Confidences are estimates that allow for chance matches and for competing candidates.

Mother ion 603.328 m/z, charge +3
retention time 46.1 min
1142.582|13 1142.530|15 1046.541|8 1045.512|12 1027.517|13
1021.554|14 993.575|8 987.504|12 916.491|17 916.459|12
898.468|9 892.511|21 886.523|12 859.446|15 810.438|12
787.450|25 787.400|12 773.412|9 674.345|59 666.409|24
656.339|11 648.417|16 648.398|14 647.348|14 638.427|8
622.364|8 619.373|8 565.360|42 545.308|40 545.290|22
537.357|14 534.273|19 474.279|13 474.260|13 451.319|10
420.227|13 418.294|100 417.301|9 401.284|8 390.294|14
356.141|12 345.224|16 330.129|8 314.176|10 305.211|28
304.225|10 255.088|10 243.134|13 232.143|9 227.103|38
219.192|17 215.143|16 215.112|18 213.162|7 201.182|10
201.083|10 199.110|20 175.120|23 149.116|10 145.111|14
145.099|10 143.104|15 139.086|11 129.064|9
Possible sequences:
- [iTRAQ8plex]-IFTPEELEAEIGR [0.99]
Modified residues: an iTRAQ 8-plex tag on the N-terminus
Cleavages seen: 12 of 12
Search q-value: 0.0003
Taxon: Felis catus
Observed mass: 1806.962 Da
Residues whose order the peaks leave open: none
Peak assignments: 175.120 y1 | 215.112 y2-17 | 227.103 PE internal | 232.143 y2 | 243.134 EL internal | 305.211 cleaved tag | 330.129 EAE internal | 345.224 y3 | 356.141 PEE internal | 390.294 a1 | 418.294 b1 | 474.260 y4 | 545.308 y5 | 565.360 b2 | 638.427 a3 | 648.398 b3-18 | 656.339 y6-18 | 666.409 b3 | 674.345 y6 | 892.511 b5 | 898.468 y8-18 | 916.459 y8 | 1021.554 b6 | 1027.517 y9-18 | 1045.512 y9 | 1142.582 y10

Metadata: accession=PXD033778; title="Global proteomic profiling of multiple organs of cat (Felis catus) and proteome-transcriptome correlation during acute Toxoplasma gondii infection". The sample comes from Felis catus. Sample conditions: time: 7 days post-infection. Protease: trypsin. Acquisition instrument: TripleTOF 5600.